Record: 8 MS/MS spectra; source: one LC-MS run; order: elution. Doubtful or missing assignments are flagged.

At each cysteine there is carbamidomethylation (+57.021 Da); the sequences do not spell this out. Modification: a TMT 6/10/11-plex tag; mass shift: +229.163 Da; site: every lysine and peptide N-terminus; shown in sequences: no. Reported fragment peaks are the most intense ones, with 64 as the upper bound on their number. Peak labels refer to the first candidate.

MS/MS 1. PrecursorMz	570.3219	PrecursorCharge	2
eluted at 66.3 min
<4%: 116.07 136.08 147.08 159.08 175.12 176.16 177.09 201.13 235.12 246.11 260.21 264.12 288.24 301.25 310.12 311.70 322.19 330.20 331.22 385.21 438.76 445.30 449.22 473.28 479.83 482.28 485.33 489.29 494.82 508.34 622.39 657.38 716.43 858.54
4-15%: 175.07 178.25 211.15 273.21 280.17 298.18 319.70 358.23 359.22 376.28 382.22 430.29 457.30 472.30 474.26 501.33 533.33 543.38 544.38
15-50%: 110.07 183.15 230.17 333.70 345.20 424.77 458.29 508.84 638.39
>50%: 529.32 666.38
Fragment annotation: 110.07 imm. H | 147.08 internal-SS-CO | 159.08 y(2)-H2O | 175.07 internal-SS | 177.09 y(2) | 183.15 internal-PI-CO | 201.13 internal-IS | 211.15 internal-PI | 230.17 cleaved tag | 235.12 internal-HP | 246.11 y(3)-H2O | 264.12 y(3) | 280.17 internal-PIS-H2O | 298.18 internal-PIS | 322.19 internal-IAH | 333.70 b(4)++ | 345.20 b(1) | 382.22 b(5)++ | 385.21 internal-PISS | 430.29 a(2) | 438.76 b(6)++ | 458.29 b(2) | 473.28 b(7)-H2O++ | 474.26 y(5) | 482.28 b(7)++ | 501.33 a(3) | 529.32 b(3) | 638.39 a(4) | 666.38 b(4)
Plausible peptides:
- DIAHPISSA 99%

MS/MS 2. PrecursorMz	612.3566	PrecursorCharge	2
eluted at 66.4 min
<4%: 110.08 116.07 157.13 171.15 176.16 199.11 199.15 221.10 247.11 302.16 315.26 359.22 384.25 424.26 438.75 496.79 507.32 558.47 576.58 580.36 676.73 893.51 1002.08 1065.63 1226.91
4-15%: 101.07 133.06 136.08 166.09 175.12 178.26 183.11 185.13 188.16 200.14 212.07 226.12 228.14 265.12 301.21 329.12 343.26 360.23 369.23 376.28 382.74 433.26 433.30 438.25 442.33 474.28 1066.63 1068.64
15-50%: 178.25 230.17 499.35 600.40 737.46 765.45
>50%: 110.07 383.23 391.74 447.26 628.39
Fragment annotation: 101.07 imm. Q | 110.07 imm. H | 133.06 y(1) | 171.15 internal-VV-CO | 199.15 internal-VV | 200.14 internal-QV-CO | 228.14 internal-QV | 230.17 cleaved tag | 315.26 a(1) | 343.26 b(1) | 383.23 b(5)++ | 438.25 b(6)-H2O++ | 438.75 b(6)-NH3++ | 442.33 b(2) | 447.26 b(6)++ | 496.79 b(7)++ | 499.35 b(3) | 600.40 a(4) | 628.39 b(4) | 737.46 a(5) | 765.45 b(5) | 893.51 b(6)
Plausible peptides:
- LVGEHQVVN 99%

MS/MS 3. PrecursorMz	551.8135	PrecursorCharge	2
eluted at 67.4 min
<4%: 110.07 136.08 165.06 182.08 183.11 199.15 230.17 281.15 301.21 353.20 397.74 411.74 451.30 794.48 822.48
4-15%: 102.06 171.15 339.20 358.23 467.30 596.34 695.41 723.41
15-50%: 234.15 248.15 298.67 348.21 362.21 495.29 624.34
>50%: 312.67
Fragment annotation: 102.06 imm. E | 110.07 imm. H | 136.08 imm. Y | 171.15 internal-VV-CO | 182.08 y(1) | 199.15 internal-VV | 230.17 cleaved tag | 281.15 y(2) | 301.21 b(1) | 312.67 b(4)++ | 353.20 b(5)-H2O++ | 358.23 b(2) | 362.21 b(5)++ | 411.74 b(6)++ | 467.30 a(3) | 495.29 b(3) | 596.34 a(4) | 624.34 b(4) | 695.41 a(5) | 723.41 b(5) | 794.48 a(6) | 822.48 b(6)
Plausible peptides:
- AGHEVVVY 99%

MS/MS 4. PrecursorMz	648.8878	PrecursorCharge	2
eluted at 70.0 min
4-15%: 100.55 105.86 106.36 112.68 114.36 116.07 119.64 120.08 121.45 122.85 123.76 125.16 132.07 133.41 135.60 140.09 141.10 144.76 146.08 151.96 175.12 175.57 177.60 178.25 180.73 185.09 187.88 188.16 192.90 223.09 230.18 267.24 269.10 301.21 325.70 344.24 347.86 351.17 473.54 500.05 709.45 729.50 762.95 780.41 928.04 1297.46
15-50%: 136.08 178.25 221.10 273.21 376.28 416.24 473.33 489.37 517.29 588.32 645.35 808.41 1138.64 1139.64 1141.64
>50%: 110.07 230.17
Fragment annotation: 136.08 imm. Y | 230.17 cleaved tag | 273.21 a(1) | 301.21 b(1) | 376.28 y(1) | 416.24 b(2) | 489.37 y(2) | 517.29 b(3) | 588.32 b(4) | 645.35 b(5) | 709.45 y(4) | 780.41 a(6) | 808.41 b(6)
Plausible peptides:
- ADTAGYIK 99%

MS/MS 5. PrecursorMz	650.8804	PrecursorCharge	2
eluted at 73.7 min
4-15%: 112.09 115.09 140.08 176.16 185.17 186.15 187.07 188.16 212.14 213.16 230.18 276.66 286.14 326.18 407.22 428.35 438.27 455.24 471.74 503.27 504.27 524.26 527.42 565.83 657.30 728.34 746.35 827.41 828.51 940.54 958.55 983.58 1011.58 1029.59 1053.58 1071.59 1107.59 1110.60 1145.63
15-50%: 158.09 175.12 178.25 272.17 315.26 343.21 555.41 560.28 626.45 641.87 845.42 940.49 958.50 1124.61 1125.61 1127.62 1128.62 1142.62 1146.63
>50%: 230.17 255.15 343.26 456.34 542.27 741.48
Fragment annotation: no ion series assigned
Plausible peptides: unidentified

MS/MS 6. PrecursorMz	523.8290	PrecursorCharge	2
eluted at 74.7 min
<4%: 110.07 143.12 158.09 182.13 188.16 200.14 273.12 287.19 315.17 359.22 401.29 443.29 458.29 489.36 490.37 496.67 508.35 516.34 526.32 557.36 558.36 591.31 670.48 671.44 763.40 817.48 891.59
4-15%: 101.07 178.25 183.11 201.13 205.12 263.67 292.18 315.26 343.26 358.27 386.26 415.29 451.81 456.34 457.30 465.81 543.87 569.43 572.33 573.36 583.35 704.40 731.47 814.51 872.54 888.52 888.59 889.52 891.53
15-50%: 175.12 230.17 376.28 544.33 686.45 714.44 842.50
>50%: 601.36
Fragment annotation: 158.09 y(1)-NH3 | 175.12 y(1) | 230.17 cleaved tag | 273.12 y(2)-NH3 | 315.26 a(1) | 343.26 b(1) | 456.34 b(2) | 569.43 b(3) | 591.31 y(5) | 670.48 b(4) | 704.40 y(6) | 872.54 b(6)
Plausible peptides:
- IIITSDR 95%

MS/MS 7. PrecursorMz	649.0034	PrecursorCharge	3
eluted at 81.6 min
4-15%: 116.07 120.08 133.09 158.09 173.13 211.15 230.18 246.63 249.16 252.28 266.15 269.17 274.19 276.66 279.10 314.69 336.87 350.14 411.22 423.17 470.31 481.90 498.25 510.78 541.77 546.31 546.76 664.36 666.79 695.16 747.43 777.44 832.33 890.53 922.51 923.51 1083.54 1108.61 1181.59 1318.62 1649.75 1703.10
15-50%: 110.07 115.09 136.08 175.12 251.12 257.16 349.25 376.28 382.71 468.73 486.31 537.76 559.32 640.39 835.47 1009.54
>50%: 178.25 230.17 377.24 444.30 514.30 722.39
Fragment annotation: 110.07 imm. H | 120.08 imm. F | 136.08 imm. Y | 158.09 y(1)-NH3 | 175.12 y(1) | 230.17 cleaved tag | 251.12 internal-PH(+15.99) | 257.16 y(2)-NH3 | 274.19 y(2) | 279.10 internal-YD | 349.25 a(1) | 350.14 internal-YDA | 377.24 b(1) | 382.71 b(4)++ | 411.22 b(5)++ | 423.17 internal-PH(+15.99)GD | 444.30 y(4) | 468.73 b(6)++ | 486.31 a(2) | 514.30 b(2) | 546.76 b(8)-H2O++ | 559.32 y(5) | 722.39 y(6) | 835.47 y(7) | 922.51 y(8) | 1009.54 y(9) | 1181.59 y(11)
Plausible peptides:
- FHPH(+15.99)GDSSIYDAVVR 40%
- FHP(+15.99)HGDSSIYDAVVR 35%

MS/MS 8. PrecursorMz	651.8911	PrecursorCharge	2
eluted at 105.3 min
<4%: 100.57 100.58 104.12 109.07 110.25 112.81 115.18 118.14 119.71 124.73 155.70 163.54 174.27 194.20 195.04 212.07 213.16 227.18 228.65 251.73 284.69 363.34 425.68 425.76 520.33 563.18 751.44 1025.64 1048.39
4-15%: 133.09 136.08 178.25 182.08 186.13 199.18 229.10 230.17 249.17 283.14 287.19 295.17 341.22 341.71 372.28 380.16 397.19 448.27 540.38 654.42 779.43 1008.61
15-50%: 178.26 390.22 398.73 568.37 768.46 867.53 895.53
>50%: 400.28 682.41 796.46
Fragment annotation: 136.08 imm. Y | 182.08 y(1) | 199.18 internal-IL-CO | 213.16 internal-VI | 227.18 internal-IL | 229.10 internal-NN | 230.17 cleaved tag | 283.14 internal-PAN | 287.19 b(1) | 295.17 y(2) | 372.28 a(2) | 397.19 internal-PANN | 400.28 b(2) | 540.38 a(4) | 568.37 b(4) | 654.42 a(5) | 682.41 b(5) | 768.46 a(6) | 779.43 b(6)-NH3 | 796.46 b(6) | 867.53 a(7) | 895.53 b(7) | 1008.61 b(8)
Plausible peptides:
- GLPANNVILY 99%

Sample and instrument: Sample organism: Desulfitobacterium hafniense DCB-2. Sample details: strain: DCB-2; material: cells; extract: OFF-Gel peptide fraction; fraction: 04. The digestion used trypsin. Instrument used: Orbitrap Fusion Lumos. Fragmentation used: HCD.